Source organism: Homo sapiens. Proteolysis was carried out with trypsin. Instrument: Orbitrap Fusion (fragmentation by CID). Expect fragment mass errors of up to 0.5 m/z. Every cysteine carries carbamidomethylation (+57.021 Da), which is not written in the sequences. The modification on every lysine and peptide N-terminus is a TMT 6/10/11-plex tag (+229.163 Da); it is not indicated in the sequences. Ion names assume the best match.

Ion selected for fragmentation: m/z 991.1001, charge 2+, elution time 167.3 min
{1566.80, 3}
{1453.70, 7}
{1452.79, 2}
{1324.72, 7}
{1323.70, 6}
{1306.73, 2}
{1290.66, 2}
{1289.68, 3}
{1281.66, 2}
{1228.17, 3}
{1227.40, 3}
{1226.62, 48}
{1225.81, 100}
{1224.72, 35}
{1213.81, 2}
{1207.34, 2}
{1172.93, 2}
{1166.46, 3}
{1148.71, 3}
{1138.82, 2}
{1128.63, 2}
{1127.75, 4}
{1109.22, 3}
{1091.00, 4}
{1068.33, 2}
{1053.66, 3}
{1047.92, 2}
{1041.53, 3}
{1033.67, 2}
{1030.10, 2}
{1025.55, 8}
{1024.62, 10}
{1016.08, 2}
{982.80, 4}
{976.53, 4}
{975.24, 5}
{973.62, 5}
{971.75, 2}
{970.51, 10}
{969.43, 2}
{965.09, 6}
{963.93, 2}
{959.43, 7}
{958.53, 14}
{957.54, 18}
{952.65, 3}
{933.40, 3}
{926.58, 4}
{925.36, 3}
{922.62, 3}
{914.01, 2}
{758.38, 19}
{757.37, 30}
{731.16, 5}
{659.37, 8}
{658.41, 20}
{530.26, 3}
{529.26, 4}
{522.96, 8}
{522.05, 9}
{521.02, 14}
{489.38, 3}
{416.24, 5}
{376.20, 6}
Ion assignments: y(1) = 376.20, y(2) = 489.38, y(6) = 957.54, y(8) = 1127.75, y(9) = 1224.72, y(10) = 1323.70, y(11) = 1452.79, b(2) = 416.24, b(3) = 529.26, b(4) = 658.41, b(5) = 757.37, b(8) = 1024.62, y(10)-NH3 = 1306.73, b(4) M+1 = 659.37, b(5) M+1 = 758.38, y(6) M+1 = 958.53, b(8) M+1 = 1025.55, y(8) M+1 = 1128.63
Sequence: SVIEVPAVPEEILK, 99%
Mods: only the fixed ones | Molecular formula: C86[13C]8H159N17[15N]2O26 | Precursor error: -2.8 ppm | Intensity explained: 38% | Cleavages seen: 8 of 13 | Protein's organism: Homo sapiens | Observed mass: 1980.186 Da | Order not shown by the fragments: S1-V2, A7-V8, P9-I12